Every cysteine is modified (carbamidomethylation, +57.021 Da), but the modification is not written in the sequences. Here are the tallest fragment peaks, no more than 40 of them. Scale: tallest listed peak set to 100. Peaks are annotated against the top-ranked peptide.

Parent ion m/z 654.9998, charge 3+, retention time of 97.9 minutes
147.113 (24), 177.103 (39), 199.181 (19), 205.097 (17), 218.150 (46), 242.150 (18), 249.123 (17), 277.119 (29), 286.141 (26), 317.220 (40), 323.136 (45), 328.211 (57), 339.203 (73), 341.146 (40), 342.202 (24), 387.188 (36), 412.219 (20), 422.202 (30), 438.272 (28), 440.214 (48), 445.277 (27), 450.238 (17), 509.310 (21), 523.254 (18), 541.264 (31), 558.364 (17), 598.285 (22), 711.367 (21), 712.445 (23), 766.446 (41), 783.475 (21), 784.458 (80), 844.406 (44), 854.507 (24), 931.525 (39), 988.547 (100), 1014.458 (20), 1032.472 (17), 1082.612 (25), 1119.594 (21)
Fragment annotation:
- 147.113: y1
- 177.103: int(GF-28)
- 205.097: int(GF)
- 218.150: y2
- 242.150: int(LQ)
- 249.123: int(FE-28)
- 277.119: int(FE)
- 286.141: int(GLD)
- 317.220: y3
- 328.211: y6^2
- 339.203: int(PLQ)
- 341.146: b4-18
- 387.188: int(TGLD)
- 438.272: int(PLQV)
- 440.214: b5-18
- 445.277: y4
- 509.310: int(PLQVA)
- 541.264: b6-18
- 558.364: y5
- 598.285: b7-18
- 711.367: b8-18
- 766.446: y7-18
- 784.458: y7
- 844.406: b9
- 931.525: y8
- 988.547: y9
- 1014.458: b11-18
- 1032.472: b11
- 1119.594: y10
Suggested sequence: EGATVTGLDMGFEPLQVAK (99%)
Modifications: none
Monoisotopic mass: 1961.9768 Da
Mass error: +0.4 ppm
Matched intensity: 80%
Backbone bonds with an ion: 10 of 18
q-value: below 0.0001
Source protein: Ubiquinone biosynthesis O-methyltransferase (ubiG, Q8XE29)
Organism: Escherichia coli
Observed mass: 1961.978 Da
Order taken from the database: E1-D9

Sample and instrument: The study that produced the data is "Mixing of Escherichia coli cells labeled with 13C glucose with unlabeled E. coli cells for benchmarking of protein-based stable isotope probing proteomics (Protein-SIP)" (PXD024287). This one is from Escherichia coli. Protease for the digest: trypsin. MS/MS on Q Exactive Plus, fragmentation by HCD.